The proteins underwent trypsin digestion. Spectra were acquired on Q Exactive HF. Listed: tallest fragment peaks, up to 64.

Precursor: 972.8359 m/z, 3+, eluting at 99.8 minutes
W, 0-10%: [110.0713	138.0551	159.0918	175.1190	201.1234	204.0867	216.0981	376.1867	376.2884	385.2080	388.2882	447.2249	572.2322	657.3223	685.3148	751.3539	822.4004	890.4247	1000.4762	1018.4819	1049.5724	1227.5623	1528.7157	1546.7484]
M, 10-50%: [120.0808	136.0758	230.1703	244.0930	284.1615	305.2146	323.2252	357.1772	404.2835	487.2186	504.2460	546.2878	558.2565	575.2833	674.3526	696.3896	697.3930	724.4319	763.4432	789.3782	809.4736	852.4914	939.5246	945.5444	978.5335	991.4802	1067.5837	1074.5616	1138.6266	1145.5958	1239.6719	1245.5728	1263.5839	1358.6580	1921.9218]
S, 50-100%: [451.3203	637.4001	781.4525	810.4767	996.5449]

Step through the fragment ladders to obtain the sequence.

Precursor neutral mass is 2915.486 Da (m/z 972.8359, charge state 3+).

Reading the y ions from the C-terminus, with water plus a proton (19.018) as the start:
y1 451.3203: +432.3025 = K(+304.21)
y2 637.4001: +186.0798 = W
y3 724.4319: +87.0318 = S
y4 781.4525: +57.0206 = G
y5 852.4914: +71.0389 = A
y6 939.5246: +87.0332 = S
y7 996.5449: +57.0203 = G
y8 1067.5837: +71.0388 = A
y9 1138.6266: +71.0429 = A
y10 1239.6719: +101.0453 = T
From: last y ion; to: whole peptide (MH+); difference: 1676.82 = an unassigned stretch

b ions read from the N-terminal end; the starting point is a proton (1.007):
b2 244.0930: +243.0857 = a gap, perhaps D + Q, or E + N, or G + W
b3 357.1772: +113.0842 = L/I
b4 504.2460: +147.0688 = F
b5 575.2833: +71.0373 = A
b6 674.3526: +99.0693 = V
b7 789.3782: +115.0256 = D
b8 890.4247: +101.0465 = T
b9 1018.4819: +128.0572 = Q
b 1263.5839: +245.1020 = a gap, perhaps M + N

Across the two ladders, b 1263.5839 to the complement of y 1239.6719: 414.24 = an unassigned stretch

So far the sequence reads {243.0857}LFAVDTQ{245.1020}{414.24}TAAGSAGSWK[TMTpro], with masses in place of the unread parts. Read L as L or I.

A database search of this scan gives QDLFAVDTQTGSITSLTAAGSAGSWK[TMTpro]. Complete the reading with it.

QD accounts for the 243.0857 gap (calc. 243.086).
TGS accounts for the 245.1020 gap (calc. 245.101).
ITSL accounts for the 414.24 gap (calc. 414.248).
Calculated mass 2915.484 Da; observed 2915.486 Da.

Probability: 99%
Explained peaks:
m/z 451.32: y_1+
m/z 637.40: y_2+
m/z 724.43: y_3+
m/z 781.45: y_4+
m/z 852.49: y_5+
m/z 939.52: y_6+
m/z 996.54: y_7+
m/z 1067.58: y_8+
m/z 1138.63: y_9+
m/z 1239.67: y_10+
m/z 244.09: b_2+
m/z 357.18: b_3+
m/z 504.25: b_4+
m/z 575.28: b_5+
m/z 674.35: b_6+
m/z 789.38: b_7+
m/z 890.42: b_8+
m/z 1018.48: b_9+
m/z 1263.58: b_12+
m/z 763.44: y_4-H2O+
m/z 978.53: y_7-H2O+
m/z 1049.57: y_8-H2O+
m/z 487.22: b_4-NH3+
m/z 558.26: b_5-NH3+
m/z 657.32: b_6-NH3+
m/z 1000.48: b_9-H2O+
m/z 1245.57: b_12-H2O+
m/z 1358.66: b_13-H2O+
m/z 1546.75: b_15-H2O+
m/z 216.10: a_2+
m/z 201.12: int(SI)
m/z 376.19: int(DLF)
m/z 447.22: int(DLFA)
m/z 120.08: imm F
m/z 159.09: imm W
m/z 305.21: cleaved tag